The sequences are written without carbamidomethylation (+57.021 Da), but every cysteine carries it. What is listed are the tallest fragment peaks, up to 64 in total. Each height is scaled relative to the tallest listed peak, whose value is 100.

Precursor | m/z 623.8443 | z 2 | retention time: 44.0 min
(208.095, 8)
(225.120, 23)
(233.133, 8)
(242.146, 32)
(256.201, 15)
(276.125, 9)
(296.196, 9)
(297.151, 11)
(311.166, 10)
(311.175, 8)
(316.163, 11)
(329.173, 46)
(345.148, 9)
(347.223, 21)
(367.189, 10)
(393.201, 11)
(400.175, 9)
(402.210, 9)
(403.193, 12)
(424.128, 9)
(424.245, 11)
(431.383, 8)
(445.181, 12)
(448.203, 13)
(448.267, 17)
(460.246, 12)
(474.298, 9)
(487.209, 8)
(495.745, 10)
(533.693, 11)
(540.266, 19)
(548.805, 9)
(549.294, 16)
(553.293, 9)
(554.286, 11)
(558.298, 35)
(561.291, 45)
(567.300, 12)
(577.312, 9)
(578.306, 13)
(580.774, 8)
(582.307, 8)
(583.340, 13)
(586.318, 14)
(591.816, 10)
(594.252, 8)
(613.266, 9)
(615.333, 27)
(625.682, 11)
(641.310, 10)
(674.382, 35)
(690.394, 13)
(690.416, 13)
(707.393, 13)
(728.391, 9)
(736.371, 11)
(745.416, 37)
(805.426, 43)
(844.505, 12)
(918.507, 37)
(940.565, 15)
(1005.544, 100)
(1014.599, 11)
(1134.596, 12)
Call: LQSLDLETISK
Confidence: 99%
Mods: none
Formula: C54H95N13O20
Monoisotopic mass: 1245.6816 Da
Precursor mass error: -6.1 ppm
Explained intensity: 43%
Bonds covered: 8 of 10
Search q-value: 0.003
Order not shown by the fragments: I9-K11
Assignments:
y3: 347.223
y4: 448.267
y5: 577.312
y6: 690.394
y7: 805.426
y8: 918.507
y9: 1005.544
y10^2: 567.300
b2: 242.146
b3: 329.173
y10-H2O^2: 558.298
b2-NH3: 225.120
b3-H2O: 311.175
b4-H2O: 424.245
b5-NH3: 540.266
precursor-NH3^2: 615.333

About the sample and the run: Enzyme used for proteolysis: trypsin.